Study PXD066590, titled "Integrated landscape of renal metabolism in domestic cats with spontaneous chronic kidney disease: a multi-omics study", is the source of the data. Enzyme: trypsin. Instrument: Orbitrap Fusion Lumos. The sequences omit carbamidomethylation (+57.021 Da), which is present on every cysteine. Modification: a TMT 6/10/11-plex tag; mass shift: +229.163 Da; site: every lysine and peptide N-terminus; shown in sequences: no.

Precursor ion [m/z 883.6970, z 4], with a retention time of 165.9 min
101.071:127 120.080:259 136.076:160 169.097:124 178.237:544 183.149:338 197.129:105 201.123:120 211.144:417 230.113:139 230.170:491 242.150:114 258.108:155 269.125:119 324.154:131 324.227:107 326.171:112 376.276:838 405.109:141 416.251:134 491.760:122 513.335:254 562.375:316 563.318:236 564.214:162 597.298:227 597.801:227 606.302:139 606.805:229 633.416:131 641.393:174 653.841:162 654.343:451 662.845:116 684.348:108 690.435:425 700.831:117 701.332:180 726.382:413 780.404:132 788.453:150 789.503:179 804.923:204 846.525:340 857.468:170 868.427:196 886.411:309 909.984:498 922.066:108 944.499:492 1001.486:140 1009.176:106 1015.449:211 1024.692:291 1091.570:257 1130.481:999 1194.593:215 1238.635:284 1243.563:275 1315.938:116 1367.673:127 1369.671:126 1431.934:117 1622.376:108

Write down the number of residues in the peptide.
25 residues in total.

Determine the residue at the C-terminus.
K (lysine).

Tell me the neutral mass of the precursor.
In daltons, 3530.759, from (m/z − 1.00728) × 4.

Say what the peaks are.
376.276 = y1 +K; 513.335 = y2 +H; 641.393 = y3 +Q; 857.468 = y5 +SE; 944.499 = y6 +S; 1091.570 = y7 +F; 1238.635 = y8 +F; 1367.673 = y9 +E; 684.348 = y9^2+; 909.984 = y13^2+; 416.251 = b1 +W; 563.318 = b2 +F; 726.382 = b3 +Y; 886.411 = b4 +C; 1015.449 = b5 +E; 1130.481 = b6 +D; 1243.563 = b7 +L; 169.097 = internal AP; 183.149 = internal PI-CO; 211.144 = internal PI; 230.113 = internal TQ; 242.150 = internal QL; 258.108 = internal QE; 324.227 = internal PII; 405.109 = internal CED; 101.071 = imm Q; 120.080 = imm F; 136.076 = imm Y; 230.170 = whole tag

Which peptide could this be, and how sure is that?
1. WFYCEDLGTQLAPIIQEFFSSEQHK (0.99)

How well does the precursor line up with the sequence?
The theoretical m/z is 883.6969, which gives an error of +0.1 ppm.